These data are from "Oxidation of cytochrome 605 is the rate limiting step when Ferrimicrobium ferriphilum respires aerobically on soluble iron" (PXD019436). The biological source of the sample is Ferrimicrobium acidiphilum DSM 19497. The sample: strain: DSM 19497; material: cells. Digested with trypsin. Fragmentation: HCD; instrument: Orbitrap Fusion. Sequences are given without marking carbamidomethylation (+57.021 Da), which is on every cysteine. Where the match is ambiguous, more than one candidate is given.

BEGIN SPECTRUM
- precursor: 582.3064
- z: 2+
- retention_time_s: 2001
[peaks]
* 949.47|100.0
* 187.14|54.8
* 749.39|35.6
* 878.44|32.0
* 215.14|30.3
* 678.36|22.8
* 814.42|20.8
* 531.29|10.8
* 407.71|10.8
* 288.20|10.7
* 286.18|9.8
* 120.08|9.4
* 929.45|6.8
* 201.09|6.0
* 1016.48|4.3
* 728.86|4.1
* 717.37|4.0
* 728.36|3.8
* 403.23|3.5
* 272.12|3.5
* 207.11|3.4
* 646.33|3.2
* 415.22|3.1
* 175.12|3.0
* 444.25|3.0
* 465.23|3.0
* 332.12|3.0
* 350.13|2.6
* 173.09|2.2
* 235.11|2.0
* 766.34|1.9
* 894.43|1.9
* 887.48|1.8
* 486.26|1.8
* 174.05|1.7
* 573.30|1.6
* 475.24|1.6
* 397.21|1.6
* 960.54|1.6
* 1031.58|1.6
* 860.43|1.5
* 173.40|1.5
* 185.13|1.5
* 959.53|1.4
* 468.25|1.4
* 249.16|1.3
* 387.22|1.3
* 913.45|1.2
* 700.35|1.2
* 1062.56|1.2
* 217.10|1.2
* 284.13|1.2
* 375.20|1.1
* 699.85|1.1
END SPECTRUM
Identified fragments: 175.12 (y1); 288.20 (y2); 403.23 (y3); 531.29 (y4); 678.36 (y5); 749.39 (y6); 375.20 (y6^2); 878.44 (y7); 949.47 (y8); 475.24 (y8^2); 1062.56 (y9); 215.14 (b2); 286.18 (b3); 415.22 (b4); 486.26 (b5); 860.43 (y7-18); 397.21 (b4-18); 468.25 (b5-18); 187.14 (a2); 387.22 (a4); 573.30 (precursor-18^2); 173.09 (int AE-28); 185.13 (int LA); 201.09 (int AE); 272.12 (int AEA); 120.08 (immonium F)
Likeliest peptide: TLAEAFQDLR
Probability correct: 0.99
Elemental formula: C51H82N14O17 | Theoretical neutral mass: 1162.5982 Da | Mass error: +0.0 ppm | Matched intensity: 79% | Bond coverage: 9 of 9 | From protein: DUF262 domain-containing protein (FEAC_28740, A0A0D8FQI6) | Organism: Ferrimicrobium acidiphilum | Measured neutral mass: 1162.598 Da